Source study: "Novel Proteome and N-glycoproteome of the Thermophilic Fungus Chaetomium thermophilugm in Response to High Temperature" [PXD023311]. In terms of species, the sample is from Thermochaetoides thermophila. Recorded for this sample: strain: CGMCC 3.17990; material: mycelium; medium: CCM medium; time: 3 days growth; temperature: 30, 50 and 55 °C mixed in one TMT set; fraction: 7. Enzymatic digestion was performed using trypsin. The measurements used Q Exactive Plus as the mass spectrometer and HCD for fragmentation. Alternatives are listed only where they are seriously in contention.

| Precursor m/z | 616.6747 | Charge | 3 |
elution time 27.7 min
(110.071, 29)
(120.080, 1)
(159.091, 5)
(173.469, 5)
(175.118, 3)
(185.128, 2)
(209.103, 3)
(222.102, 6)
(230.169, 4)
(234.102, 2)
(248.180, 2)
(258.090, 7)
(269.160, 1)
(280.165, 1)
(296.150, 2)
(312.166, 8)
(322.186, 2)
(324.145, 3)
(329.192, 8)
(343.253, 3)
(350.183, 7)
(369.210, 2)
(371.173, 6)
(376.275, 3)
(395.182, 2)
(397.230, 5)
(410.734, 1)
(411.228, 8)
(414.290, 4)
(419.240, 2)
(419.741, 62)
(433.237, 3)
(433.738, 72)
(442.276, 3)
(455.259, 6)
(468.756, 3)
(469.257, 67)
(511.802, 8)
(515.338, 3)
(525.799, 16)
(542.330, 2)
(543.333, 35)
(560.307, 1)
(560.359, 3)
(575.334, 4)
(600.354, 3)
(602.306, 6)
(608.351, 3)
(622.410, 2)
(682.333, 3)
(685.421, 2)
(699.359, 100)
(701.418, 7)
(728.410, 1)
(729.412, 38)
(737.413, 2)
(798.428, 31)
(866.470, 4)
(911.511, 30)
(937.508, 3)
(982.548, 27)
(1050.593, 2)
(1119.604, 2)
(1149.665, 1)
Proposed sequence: [+229.1629]-LAEWHAIVPC[+57.0215]IPGR
Confidence: confident
Lower-ranked matches: none
Modifications: a TMT 6/10/11-plex tag on the N-terminus and carbamidomethylation on C10
Error: -3.0 ppm
Organism: Chaetomium thermophilum
Stretches of unproven order: P12-G13
Explained peaks:
* 175.118 = y_1
* 329.192 = y_3
* 442.276 = y_4
* 602.306 = y_5
* 699.359 = y_6
* 350.183 = y_6++
* 798.428 = y_7
* 911.511 = y_8
* 982.548 = y_9
* 1119.604 = y_10
* 560.307 = y_10++
* 343.253 = b_1
* 414.290 = b_2
* 543.333 = b_3
* 729.412 = b_4
* 866.470 = b_5
* 433.738 = b_5++
* 937.508 = b_6
* 469.257 = b_6++
* 1050.593 = b_7
* 525.799 = b_7++
* 1149.665 = b_8
* 575.334 = b_8++
* 312.166 = y_3-NH3
* 682.333 = y_6-NH3
* 515.338 = a_3
* 701.418 = a_4
* 185.128 = internal AI
* 209.103 = internal HA
* 258.090 = internal PC[+57.0215]
* 296.150 = internal WH-CO
* 322.186 = internal HAI
* 324.145 = internal WH
* 371.173 = internal PC[+57.0215]I
* 395.182 = internal WHA
* 110.071 = H immonium
* 159.091 = W immonium
* 230.169 = tag ion